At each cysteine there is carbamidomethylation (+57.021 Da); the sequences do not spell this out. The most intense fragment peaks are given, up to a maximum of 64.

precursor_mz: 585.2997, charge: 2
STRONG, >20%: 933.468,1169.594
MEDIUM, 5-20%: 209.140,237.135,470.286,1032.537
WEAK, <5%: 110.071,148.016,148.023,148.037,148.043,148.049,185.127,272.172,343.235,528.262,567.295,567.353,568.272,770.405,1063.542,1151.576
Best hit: HVYTQQEVR[+10.0083]
Posterior probability: 99%
Could also be: nothing close
Formula: C44[13C]6H78N12[15N]4O16; Calculated mass: 1168.5864 Da; Error: -1.4 ppm; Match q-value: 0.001; Protein match: Polyphosphoinositide phosphatase (FIG4, Q92562); Location: 56-64
Fragment ions: {"immonium H": 110.071, "y1": 185.127, "a2": 209.140, "b2": 237.135, "y6": 770.405, "y7": 933.468, "y8": 1032.537, "p": 1169.594}

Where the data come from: The sample under study is from Homo sapiens. Experimental condition: strain: Jurkat T cells with heavy-labelled Raji B cells; material: PD-1-OST affinity-purified complexes from cell lysate; extract: Strep-Tactin affinity purification. The proteins were cleaved with trypsin. The measurements were made on Orbitrap Fusion Lumos. Processing: isotope clusters collapsed and converted to charge 1; other peaks left as measured.